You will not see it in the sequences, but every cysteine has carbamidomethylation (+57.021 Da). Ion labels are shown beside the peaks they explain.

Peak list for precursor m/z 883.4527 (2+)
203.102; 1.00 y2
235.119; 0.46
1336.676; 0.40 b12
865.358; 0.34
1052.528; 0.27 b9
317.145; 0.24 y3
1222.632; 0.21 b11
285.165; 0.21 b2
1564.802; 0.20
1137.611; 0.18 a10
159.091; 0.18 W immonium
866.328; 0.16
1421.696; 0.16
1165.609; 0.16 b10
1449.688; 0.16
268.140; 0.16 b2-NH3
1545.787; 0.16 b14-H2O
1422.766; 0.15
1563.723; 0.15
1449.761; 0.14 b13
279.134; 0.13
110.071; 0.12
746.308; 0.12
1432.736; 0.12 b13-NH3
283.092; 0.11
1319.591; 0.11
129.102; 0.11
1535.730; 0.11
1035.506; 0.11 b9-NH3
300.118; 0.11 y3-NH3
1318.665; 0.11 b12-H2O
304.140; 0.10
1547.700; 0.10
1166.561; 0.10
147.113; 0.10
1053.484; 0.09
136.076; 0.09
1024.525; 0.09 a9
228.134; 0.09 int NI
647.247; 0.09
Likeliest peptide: QRPGQGLEWIGNINPS
Certainty: fairly high, 90%
Modifications: none | Formula: C77H120N24O24 | Monoisotopic mass: 1764.8907 Da | Error: +0.1 ppm | Share of listed intensity explained: 54% | Bonds covered: 7 of 15 | Peptide ends: one end was not made by the enzyme

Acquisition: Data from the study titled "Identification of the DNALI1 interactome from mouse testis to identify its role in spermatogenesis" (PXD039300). In terms of species, the sample is from Mus musculus. Sample details: material: testis; genotype: wild type; treatment: anti-DNALI1 immunoprecipitation; extract: anti-DNALI1 immunoprecipitate; method: Orbitrap Fusion HCD DDA. Cleavage enzyme: trypsin. Fragment m/z values are singly charged equivalents where a charge could be assigned, and as recorded otherwise.